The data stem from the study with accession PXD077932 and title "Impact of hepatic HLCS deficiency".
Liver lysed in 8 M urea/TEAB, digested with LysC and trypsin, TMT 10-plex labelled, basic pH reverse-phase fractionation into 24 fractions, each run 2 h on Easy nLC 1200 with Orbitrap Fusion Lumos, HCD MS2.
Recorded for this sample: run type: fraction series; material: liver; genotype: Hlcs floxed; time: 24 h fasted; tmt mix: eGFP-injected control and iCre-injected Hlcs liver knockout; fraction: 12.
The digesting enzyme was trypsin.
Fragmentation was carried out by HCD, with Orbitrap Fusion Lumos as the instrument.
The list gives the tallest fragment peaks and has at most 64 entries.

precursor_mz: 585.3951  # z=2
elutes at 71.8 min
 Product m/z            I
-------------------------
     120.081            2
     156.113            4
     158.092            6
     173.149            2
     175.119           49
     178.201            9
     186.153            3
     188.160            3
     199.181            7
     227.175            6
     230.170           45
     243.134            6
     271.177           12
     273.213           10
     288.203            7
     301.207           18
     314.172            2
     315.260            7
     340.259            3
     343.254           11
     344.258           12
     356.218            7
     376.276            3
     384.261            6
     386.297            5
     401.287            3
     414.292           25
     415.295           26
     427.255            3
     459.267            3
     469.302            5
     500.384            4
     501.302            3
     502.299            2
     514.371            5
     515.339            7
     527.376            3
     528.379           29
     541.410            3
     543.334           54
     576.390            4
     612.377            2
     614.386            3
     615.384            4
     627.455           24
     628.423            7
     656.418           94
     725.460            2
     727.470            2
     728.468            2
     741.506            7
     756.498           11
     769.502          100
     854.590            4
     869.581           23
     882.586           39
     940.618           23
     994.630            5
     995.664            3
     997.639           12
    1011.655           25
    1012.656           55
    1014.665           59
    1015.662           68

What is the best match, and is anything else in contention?
[+229.1629]-ALELLLIR (firm, 99%)

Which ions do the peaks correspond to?
158.092 -> y_1-17, 175.119 -> y_1, 199.181 -> int. LL-28, 227.175 -> int. LL, 230.170 -> intact tag, 243.134 -> int. LE, 271.177 -> y_2-17, 273.213 -> a_1, 288.203 -> y_2, 301.207 -> b_1, 340.259 -> int. LLL, 356.218 -> int. LEL, 384.261 -> y_3-17, 386.297 -> a_2, 401.287 -> y_3, 414.292 -> b_2, 469.302 -> int. LELL, 514.371 -> y_4, 515.339 -> a_3, 543.334 -> b_3, 576.390 -> parent-18(2+), 627.455 -> y_5, 628.423 -> a_4, 656.418 -> b_4, 741.506 -> a_5, 756.498 -> y_6, 769.502 -> b_5, 854.590 -> a_6, 869.581 -> y_7, 882.586 -> b_6, 995.664 -> b_7

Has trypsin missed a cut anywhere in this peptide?
Zero.

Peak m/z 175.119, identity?
m/z 175.119, ion y_1, the last residue (R), charge 1+.